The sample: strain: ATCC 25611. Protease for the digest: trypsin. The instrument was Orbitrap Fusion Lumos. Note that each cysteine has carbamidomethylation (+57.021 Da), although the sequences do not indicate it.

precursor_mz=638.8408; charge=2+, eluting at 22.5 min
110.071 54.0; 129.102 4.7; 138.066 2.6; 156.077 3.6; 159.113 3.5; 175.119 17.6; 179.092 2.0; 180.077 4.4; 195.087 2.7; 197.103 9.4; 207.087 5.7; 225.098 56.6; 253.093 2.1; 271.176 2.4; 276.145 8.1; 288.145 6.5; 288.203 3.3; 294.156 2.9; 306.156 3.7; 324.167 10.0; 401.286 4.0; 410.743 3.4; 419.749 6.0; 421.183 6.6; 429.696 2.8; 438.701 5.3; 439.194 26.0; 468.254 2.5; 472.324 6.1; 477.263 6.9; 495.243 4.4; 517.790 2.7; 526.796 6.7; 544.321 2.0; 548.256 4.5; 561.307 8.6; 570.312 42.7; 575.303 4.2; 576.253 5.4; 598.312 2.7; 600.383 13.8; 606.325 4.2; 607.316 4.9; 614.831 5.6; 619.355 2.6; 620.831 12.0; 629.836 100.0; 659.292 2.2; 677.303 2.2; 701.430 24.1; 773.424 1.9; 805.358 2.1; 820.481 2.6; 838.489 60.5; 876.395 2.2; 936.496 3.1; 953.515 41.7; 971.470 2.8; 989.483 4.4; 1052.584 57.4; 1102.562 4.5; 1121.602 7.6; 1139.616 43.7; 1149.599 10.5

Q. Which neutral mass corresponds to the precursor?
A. In daltons, 1275.667, from (m/z − 1.00728) × 2.

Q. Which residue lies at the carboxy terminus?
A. R = arginine.

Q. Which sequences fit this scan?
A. HSVDHTQALLR
Match confidence: very high
Other possibilities: nothing close

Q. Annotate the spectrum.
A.
110.07	imm H
175.12	y(1)
197.10	a(2)
207.09	b(2)-H2O
225.10	b(2)
253.09	int(DH)
271.18	y(2)-NH3
288.20	y(2)
306.16	b(3)-H2O
324.17	b(3)
401.29	y(3)
410.74	y(7)-H2O²⁺
419.75	y(7)²⁺
421.18	b(4)-H2O
429.70	b(8)-H2O²⁺
438.70	b(8)²⁺
439.19	b(4)
468.25	y(8)-H2O²⁺
472.32	y(4)
477.26	y(8)²⁺
495.24	b(9)²⁺
517.79	y(9)-H2O²⁺
526.80	y(9)²⁺
548.26	a(5)
561.31	y(10)-H2O²⁺
570.31	y(10)²⁺
576.25	b(5)
600.38	y(5)
629.84	p-H2O²⁺
659.29	b(6)-H2O
677.30	b(6)
701.43	y(6)
805.36	b(7)
820.48	y(7)-H2O
838.49	y(7)
876.40	b(8)
936.50	y(8)-NH3
953.52	y(8)
971.47	b(9)-H2O
989.48	b(9)
1052.58	y(9)
1102.56	b(10)
1121.60	y(10)-H2O
1139.62	y(10)

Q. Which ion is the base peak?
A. The ion observed at m/z 629.836 is p-H2O²⁺. It represents the whole peptide after loss of water.